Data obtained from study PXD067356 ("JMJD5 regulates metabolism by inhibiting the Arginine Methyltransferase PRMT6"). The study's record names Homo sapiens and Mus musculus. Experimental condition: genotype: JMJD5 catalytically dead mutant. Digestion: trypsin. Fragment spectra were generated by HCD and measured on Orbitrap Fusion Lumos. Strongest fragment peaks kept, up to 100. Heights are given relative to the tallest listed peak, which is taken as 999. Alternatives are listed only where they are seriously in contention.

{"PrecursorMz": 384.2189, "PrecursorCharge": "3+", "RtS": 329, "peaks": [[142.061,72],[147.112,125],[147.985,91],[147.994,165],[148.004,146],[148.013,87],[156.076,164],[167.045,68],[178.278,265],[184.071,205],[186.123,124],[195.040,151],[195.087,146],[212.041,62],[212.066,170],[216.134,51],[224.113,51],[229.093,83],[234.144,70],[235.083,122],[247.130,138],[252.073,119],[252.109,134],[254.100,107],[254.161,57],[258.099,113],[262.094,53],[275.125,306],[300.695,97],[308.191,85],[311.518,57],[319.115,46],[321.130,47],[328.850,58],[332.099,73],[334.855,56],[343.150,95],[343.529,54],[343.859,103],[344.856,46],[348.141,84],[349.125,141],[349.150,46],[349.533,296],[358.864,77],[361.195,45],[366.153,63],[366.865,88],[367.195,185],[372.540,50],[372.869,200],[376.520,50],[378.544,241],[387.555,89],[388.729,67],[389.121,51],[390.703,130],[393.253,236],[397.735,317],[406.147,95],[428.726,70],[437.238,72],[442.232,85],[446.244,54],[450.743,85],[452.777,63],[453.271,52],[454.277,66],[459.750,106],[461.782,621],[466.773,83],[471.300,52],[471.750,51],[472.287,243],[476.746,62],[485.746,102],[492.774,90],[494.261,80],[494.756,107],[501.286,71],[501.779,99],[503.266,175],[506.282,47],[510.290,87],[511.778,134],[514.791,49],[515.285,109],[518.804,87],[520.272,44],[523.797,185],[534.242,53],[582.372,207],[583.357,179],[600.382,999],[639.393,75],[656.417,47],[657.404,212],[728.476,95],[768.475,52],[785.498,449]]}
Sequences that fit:
  NNHGKPRLSK | 0.99
Modified residues: none | Chemical formula: C48H83N19O14 | Calculated monoisotopic mass: 1149.6367 Da | Intensity explained: 38% | Cleavages seen: 7 of 9 | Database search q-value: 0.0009 | Termini: one end was not made by the enzyme
Explained peaks: 147.11 y1; 212.07 b2-NH3; 216.13 y2-H2O; 229.09 b2; 234.14 y2; 300.70 y5^2; 308.19 y8^3; 348.14 b3-H2O; 349.13 b3-NH3; 366.15 b3; 378.54 prec-NH3^3; 393.25 y7^2; 406.15 b4-NH3; 450.74 b8-NH3^2; 452.78 y8-H2O^2; 453.27 y8-NH3^2; 454.28 internal PRLS; 461.78 y8^2; 494.26 b9-NH3^2; 510.29 y9-NH3^2; 518.80 y9^2; 534.24 b5-NH3; 582.37 y5-H2O; 583.36 y5-NH3; 600.38 y5; 728.48 y6; 768.48 y7-NH3; 785.50 y7